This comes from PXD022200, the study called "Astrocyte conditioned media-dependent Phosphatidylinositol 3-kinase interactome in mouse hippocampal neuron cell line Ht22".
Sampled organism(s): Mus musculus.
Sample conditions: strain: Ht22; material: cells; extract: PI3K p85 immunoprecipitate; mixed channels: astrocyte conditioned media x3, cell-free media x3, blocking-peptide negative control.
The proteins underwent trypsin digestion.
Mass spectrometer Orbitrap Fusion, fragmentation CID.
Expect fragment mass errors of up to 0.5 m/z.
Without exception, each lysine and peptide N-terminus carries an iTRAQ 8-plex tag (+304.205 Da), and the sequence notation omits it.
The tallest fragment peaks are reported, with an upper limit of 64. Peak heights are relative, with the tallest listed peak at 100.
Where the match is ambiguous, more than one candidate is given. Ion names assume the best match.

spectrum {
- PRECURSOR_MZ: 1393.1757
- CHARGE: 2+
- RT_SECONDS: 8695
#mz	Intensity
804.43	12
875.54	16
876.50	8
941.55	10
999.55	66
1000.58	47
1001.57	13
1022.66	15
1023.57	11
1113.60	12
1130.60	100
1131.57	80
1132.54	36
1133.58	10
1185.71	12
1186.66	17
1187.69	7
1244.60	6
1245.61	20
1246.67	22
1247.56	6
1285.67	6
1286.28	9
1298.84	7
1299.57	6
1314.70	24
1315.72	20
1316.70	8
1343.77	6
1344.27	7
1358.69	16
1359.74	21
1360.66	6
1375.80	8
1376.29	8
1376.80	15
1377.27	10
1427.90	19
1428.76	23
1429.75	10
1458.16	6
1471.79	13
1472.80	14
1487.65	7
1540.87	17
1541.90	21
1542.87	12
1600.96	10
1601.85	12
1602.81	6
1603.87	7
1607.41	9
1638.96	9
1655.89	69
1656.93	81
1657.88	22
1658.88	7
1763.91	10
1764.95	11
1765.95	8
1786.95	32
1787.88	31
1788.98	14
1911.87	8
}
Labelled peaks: 1130.60: y9 | 1656.93: b11 13C | 1131.57: y9 13C | 1655.89: b11 | 999.55: y8 | 1000.58: y8 13C | 1786.95: b12 | 1787.88: b12 13C | 1314.70: b8 | 1315.72: b8 13C | 1245.61: y10 | 1427.90: b9 | 1540.87: b10 | 875.54: b5 | 1358.69: y11 | 1022.66: b6 | 1472.80: y12 13C | 1471.79: y12 | 1185.71: b7 | 1113.60: y9-NH3 | 1601.85: y13 13C | 804.43: b4 | 1023.57: b6 13C | 1764.95: y14 13C | 1763.91: y14 | 1600.96: y13 | 1638.96: b11-NH3 | 876.50: b5 13C
Best match: EQQNAFYEILN(+0.98)MPNLNEEQR 0.90
PTMs: deamidation on N11
Chemical formula: C113[13C]7H185N32[15N]O41S
Share of listed intensity explained: 66%
Bond coverage: 9 of 19
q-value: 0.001
Measured neutral mass: 2784.337 Da
Residues the ladder does not order: E1-N4, P13-R20